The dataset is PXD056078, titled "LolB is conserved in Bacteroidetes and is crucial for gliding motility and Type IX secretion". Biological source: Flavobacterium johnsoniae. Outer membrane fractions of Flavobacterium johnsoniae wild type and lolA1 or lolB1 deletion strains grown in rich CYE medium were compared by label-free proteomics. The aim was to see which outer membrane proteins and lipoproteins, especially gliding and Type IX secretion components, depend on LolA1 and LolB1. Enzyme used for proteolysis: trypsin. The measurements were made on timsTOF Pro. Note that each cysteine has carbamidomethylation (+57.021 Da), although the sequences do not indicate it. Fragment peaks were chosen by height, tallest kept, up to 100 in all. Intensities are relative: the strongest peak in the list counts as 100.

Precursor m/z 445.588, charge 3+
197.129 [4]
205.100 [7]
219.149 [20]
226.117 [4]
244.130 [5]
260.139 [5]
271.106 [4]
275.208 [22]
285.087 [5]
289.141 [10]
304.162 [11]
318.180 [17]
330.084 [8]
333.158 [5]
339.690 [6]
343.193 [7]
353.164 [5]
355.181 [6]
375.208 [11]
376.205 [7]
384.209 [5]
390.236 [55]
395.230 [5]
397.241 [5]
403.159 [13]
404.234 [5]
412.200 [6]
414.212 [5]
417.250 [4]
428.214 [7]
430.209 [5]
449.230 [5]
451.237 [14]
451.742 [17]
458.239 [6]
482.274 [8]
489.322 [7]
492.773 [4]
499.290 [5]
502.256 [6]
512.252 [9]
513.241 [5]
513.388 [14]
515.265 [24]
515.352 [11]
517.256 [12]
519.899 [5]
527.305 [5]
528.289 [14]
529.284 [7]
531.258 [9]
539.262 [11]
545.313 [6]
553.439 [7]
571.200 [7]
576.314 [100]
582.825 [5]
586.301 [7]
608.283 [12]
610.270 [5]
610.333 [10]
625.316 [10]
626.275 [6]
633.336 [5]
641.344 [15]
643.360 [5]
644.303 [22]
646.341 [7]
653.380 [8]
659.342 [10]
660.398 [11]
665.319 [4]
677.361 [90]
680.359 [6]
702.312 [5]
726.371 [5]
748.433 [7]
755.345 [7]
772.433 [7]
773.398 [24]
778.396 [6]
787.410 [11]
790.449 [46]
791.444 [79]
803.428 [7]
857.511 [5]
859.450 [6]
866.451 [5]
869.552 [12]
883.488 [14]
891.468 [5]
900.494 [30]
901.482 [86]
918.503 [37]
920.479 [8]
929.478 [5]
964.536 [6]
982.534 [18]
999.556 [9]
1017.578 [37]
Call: IGFVQLTWDKK (confident, 99%)
Mods: none; Chemical formula: C64H99N15O16; Theoretical neutral mass: 1333.7394 Da; Matched intensity: 47%; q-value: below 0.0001
Matched peaks: 244.130 [DK internal]; 275.208 [y(2)]; 318.180 [b(3)]; 390.236 [y(3)]; 403.159 [TWD internal]; 417.250 [b(4)]; 430.209 [WDK internal]; 451.237 [y(7)-17(2+)]; 527.305 [b(5)-18]; 528.289 [b(5)-17]; 531.258 [TWDK internal]; 545.313 [b(5)]; 576.314 [y(4)]; 582.825 [y(9)(2+)]; 659.342 [y(5)-18]; 677.361 [y(5)]; 772.433 [y(6)-18]; 790.449 [y(6)]; 900.494 [y(7)-18]; 901.482 [y(7)-17]; 918.503 [y(7)]; 999.556 [y(8)-18]; 1017.578 [y(8)]